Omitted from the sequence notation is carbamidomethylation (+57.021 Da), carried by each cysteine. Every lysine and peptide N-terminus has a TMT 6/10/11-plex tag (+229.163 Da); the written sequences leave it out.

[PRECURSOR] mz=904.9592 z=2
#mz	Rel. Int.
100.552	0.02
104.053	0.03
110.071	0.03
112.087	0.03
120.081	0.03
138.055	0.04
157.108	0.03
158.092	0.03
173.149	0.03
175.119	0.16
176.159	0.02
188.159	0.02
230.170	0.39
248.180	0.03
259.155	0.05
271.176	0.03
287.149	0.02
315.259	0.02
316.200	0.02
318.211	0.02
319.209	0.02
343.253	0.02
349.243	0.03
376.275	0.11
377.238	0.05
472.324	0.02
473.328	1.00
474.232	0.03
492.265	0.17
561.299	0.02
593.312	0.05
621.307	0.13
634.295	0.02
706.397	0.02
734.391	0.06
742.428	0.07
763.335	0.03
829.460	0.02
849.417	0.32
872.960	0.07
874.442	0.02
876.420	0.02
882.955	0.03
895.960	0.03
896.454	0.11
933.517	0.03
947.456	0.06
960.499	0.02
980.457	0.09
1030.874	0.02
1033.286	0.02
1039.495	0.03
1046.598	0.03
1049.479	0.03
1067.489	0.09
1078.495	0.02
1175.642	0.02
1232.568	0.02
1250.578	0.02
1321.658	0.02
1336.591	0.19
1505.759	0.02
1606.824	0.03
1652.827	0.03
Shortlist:
#1 FDELDMSPGDPK | 99%
Error: -1.6 ppm | Bonds covered: 9 of 11 | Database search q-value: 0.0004 | Organism: Mus musculus | Order not fixed by the main ion series: P8-D10
What each peak is: y2+ 473.33; tag ion 230.17; b5+ 849.42; b10+ 1336.59; b2+ 492.27; b3+ 621.31; y1+ 376.28; b7+ 1067.49; b6+ 980.46; y5+ 742.43; b4+ 734.39; a3+ 593.31; b1+ 377.24; parent-H2O++ 895.96; a1+ 349.24; imm. M 104.05; a7+ 1039.50; imm. F 120.08; b7-H2O+ 1049.48; a4+ 706.40; y6+ 829.46; y7+ 960.50

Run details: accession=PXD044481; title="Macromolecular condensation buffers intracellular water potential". Species sampled: Mus musculus. The sample: material: primary lung fibroblasts; tmt channels: control, hypoosmotic, hyperosmotic, low temperature, high temperature (duplicates) mixed in one run. Digestion: trypsin. Fragmentation by HCD; spectra measured on Q Exactive.